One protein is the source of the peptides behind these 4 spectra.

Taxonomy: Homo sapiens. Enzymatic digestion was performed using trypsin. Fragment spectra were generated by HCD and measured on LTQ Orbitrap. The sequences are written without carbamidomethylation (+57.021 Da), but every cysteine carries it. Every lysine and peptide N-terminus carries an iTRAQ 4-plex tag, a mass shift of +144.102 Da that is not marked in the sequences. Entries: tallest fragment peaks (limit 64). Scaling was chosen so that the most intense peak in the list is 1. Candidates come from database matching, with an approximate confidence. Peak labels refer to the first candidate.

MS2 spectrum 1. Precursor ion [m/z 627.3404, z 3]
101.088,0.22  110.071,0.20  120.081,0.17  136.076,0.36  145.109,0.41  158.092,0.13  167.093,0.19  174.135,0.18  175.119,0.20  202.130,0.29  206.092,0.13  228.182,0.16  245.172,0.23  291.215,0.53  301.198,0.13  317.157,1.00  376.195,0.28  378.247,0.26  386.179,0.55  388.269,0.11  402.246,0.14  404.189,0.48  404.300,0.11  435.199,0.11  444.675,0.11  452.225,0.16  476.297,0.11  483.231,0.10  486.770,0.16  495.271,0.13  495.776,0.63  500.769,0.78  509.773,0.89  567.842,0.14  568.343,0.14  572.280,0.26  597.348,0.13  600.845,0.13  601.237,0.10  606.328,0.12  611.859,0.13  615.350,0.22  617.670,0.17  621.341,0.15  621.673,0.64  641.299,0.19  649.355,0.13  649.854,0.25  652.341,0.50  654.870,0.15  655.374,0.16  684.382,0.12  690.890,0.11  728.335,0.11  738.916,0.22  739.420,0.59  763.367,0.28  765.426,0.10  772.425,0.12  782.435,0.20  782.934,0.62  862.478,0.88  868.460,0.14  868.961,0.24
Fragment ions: y1 175.119, y3 452.225, y5 652.341, y6 765.426, y7 862.478, y8 2+ 567.842, y10 2+ 654.870, y12 2+ 738.916, y13 2+ 782.435, b1 202.130, b2 317.157, b3 404.189, b5 572.280, b8 2+ 509.773, y1-NH3 158.092, y3-NH3 435.199, b3-H2O 386.179, b4-H2O 483.231, b6-H2O 641.299, b7-H2O 728.335, b8-H2O 2+ 500.769, b10-NH3 2+ 606.328, b11-H2O 2+ 649.355, a1 174.135, a3 376.195, precursor-H2O 3+ 621.341, Y immonium 136.076, cleaved tag 145.109, y8 2+ 13C 568.343, y10 2+ 13C 655.374
Shortlist:
  GDSPASSKPISINYR	99%

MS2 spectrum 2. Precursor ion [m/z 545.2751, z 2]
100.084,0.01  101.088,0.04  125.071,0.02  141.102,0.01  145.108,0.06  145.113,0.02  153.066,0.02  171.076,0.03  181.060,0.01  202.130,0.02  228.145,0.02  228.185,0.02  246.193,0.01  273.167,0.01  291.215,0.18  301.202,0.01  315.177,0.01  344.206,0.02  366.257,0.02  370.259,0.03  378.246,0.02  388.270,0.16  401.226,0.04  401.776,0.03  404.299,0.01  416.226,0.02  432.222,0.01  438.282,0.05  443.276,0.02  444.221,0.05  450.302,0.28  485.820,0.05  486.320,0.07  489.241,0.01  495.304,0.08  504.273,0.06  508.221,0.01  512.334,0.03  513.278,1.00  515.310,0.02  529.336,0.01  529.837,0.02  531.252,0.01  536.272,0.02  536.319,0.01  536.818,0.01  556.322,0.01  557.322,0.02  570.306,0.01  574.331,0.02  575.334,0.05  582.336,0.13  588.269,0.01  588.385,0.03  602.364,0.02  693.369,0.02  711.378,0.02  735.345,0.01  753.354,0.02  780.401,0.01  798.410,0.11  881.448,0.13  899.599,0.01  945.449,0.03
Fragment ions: y1 291.215, y2 438.282, y3 495.304, y4 582.336, y5 711.378, y6 798.410, b3 508.221, y5-H2O 693.369, y6-H2O 780.401, b2-CH4SO 315.177, b3-CH4SO 444.221, b4-CH4SO 531.252, b6-CH4SO 735.345, precursor-CH4SO 2+ 513.278, precursor-H2O 2+ 536.272, cleaved tag 145.108
Shortlist:
  M(ox)SESGFK	99%

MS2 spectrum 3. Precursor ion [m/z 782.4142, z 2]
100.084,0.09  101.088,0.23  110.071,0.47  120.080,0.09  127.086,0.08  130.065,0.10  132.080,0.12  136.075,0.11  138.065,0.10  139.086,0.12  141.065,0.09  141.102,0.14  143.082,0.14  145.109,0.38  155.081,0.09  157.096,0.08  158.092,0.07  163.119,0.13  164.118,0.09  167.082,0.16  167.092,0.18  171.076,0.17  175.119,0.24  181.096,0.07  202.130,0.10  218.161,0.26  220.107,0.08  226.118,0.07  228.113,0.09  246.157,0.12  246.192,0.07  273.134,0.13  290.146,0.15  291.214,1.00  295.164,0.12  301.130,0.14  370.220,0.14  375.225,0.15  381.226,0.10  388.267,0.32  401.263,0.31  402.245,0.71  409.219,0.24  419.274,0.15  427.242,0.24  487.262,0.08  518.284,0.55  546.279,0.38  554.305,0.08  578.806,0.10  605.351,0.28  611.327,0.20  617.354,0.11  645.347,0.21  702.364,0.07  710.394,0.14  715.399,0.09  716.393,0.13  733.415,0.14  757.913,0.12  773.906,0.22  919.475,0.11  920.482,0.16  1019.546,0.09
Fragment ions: y1 291.214, y2 419.274, y3 605.351, y4 733.415, y6 919.475, b1 246.157, b2 409.219, b3 546.279, b4 645.347, b5 702.364, y2-H2O 401.263, y2-NH3 402.245, y4-H2O 715.399, a1 218.161, a2 381.226, a3 518.284, a4 617.354, precursor-NH3 2+ 773.906, internal VG 157.096, internal YH-CO 273.134, internal YH 301.130, H immonium 110.071, Y immonium 136.075, cleaved tag 145.109
Shortlist:
  TYHVGEQWQK	99%

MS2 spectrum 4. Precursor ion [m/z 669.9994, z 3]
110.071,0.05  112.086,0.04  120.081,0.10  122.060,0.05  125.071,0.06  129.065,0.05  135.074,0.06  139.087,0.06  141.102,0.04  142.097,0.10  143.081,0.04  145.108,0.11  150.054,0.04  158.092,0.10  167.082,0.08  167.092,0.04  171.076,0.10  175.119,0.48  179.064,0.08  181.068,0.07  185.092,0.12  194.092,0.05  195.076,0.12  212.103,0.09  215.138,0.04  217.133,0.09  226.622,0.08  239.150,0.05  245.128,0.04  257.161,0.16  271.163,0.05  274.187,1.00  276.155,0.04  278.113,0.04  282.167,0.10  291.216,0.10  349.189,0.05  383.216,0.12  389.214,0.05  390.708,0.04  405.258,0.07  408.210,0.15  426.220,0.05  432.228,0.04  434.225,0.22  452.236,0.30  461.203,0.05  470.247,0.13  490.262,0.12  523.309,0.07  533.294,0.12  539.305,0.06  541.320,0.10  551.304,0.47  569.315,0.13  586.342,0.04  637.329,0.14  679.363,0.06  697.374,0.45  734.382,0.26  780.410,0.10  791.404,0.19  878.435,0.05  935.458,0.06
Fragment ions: y1 175.119, y2 274.187, y3 389.214, y4 490.262, y5 637.329, y6 734.382, y7 791.404, y8 878.435, y9 935.458, b1 282.167, b2 383.216, b3 470.247, b4 569.315, b5 697.374, b5 2+ 349.189, y1-NH3 158.092, y2-NH3 257.161, b3-H2O 452.236, b3-H2O 2+ 226.622, b4-H2O 551.304, b4-H2O 2+ 276.155, b5-H2O 679.363, b6-H2O 780.410, b6-H2O 2+ 390.708, a4 541.320, internal PF-CO 217.133, internal PF 245.128, internal PFTD 461.203, H immonium 110.071, R-NH3 immonium 112.086, F immonium 120.081, cleaved tag 145.108
Shortlist:
  HTSVQTTSSGSGPFTDVR	99%

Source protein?
Fibronectin (FN1, P02751).